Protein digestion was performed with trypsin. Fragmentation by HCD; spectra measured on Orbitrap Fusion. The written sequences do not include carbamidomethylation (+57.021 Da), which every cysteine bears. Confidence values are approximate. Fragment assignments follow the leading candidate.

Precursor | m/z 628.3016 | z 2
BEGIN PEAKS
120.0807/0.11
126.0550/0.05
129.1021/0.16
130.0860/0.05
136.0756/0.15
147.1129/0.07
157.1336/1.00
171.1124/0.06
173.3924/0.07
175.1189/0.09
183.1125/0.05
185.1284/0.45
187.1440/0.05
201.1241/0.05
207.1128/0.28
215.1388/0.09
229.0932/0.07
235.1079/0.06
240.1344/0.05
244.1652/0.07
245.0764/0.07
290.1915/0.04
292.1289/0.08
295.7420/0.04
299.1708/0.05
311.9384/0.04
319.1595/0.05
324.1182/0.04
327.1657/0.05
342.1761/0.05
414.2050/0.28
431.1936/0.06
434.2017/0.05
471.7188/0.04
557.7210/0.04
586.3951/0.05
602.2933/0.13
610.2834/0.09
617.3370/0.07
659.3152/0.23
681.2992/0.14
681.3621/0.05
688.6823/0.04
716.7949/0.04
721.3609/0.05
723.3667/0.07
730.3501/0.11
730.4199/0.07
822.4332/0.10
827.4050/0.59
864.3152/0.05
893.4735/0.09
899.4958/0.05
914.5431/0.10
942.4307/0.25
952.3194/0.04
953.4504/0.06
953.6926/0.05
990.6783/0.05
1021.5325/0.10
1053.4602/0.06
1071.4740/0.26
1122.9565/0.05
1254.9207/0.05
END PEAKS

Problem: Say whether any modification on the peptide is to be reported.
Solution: No, none.

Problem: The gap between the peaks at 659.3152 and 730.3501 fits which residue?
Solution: That is a gap of 71.0349, so it matches alanine (A) (residue mass 71.0371).

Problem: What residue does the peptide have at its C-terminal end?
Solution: Lysine (K).

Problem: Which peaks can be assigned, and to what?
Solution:
m/z 129.1021: y1-H2O
m/z 130.0860: y1-NH3
m/z 147.1129: y1
m/z 157.1336: a2
m/z 185.1284: b2
m/z 245.0764: internal ED
m/z 319.1595: y3
m/z 414.2050: y8^2
m/z 471.7188: y9^2
m/z 602.2933: y5
m/z 659.3152: y6
m/z 730.3501: y7
m/z 827.4050: y8
m/z 942.4307: y9
m/z 1053.4602: y10-H2O
m/z 1071.4740: y10

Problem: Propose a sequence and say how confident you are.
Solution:
1. AIEDPAGPWGDK - 0.99

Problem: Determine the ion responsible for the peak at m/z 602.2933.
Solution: m/z: 602.2933 | Ion: y5 | Description: the last 5 residues (PWGDK), charge 1+

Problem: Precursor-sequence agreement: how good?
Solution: Against the calculated m/z of 628.3013, the error is +0.5 ppm.

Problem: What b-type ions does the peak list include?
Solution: b2.

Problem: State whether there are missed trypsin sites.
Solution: Missed cleavages: none.